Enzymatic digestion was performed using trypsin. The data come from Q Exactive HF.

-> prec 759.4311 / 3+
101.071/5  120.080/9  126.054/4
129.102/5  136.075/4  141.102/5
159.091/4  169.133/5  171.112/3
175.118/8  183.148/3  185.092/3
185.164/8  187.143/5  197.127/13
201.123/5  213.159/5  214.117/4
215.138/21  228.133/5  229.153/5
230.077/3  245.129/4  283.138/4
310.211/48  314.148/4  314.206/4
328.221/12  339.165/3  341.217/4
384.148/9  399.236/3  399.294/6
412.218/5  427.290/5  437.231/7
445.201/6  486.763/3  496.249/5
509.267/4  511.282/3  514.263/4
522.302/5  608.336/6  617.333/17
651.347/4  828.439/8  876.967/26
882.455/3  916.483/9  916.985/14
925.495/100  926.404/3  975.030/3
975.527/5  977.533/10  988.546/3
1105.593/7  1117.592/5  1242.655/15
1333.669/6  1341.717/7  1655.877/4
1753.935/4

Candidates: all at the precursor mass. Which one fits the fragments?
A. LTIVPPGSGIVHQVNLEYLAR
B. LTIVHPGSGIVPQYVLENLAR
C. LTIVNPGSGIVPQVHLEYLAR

Option A.

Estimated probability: 99%
Fragment ions: 101.071 [Q immonium], 136.075 [Y immonium], 171.112 [internal GI], 175.118 [y1], 185.164 [internal IV-CO], 187.143 [a2], 197.127 [b2-H2O], 213.159 [internal IV], 214.117 [internal VN], 215.138 [b2], 228.133 [internal QV], 310.211 [b3-H2O], 314.206 [internal TIV], 328.221 [b3], 339.165 [internal PPGS], 399.294 [a4], 412.218 [internal PGSGI], 427.290 [b4], 509.267 [internal PPGSGI], 511.282 [internal PGSGIV], 522.302 [y4], 651.347 [y5], 828.439 [y15²⁺], 876.967 [y16²⁺], 916.483 [y17-H2O²⁺], 916.985 [y17-NH3²⁺], 925.495 [y17²⁺], 975.030 [y18²⁺], 975.527 [y18²⁺ iso1], 977.533 [y8], 1105.593 [y9], 1242.655 [y10], 1341.717 [y11], 1655.877 [y15]